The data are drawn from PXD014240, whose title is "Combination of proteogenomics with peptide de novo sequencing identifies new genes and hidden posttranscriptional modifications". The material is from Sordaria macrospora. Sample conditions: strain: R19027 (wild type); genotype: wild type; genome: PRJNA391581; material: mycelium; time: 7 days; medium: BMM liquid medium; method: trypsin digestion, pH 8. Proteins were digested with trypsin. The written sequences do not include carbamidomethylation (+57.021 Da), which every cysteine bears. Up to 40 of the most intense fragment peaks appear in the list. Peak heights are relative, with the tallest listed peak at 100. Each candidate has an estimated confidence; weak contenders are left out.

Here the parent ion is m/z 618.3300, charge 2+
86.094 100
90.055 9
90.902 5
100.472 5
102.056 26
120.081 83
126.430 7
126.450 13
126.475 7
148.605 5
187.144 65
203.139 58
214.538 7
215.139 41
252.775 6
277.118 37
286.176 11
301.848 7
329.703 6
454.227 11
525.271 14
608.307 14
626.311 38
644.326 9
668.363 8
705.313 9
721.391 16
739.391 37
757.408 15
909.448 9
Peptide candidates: {"TLAADATLFELA": "confident, 99%"}
Mods: none; Chemical formula: C56H90N12O19; Calculated mass: 1234.6445 Da; Error: +0.8 ppm; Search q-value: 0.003; Specificity: one end was not made by the enzyme; Order not fixed by the main ion series: T1-L2, A4-T7, F9-E10
Annotated peaks:
120.081,imm(F)
187.144,a2
203.139,y2
215.139,b2
626.311,b7-H2O
277.118,int. FE
739.391,b8-H2O
102.056,imm(E)
757.408,b8
525.271,b6-H2O
454.227,b5-H2O
286.176,b3
644.326,b7
90.055,y1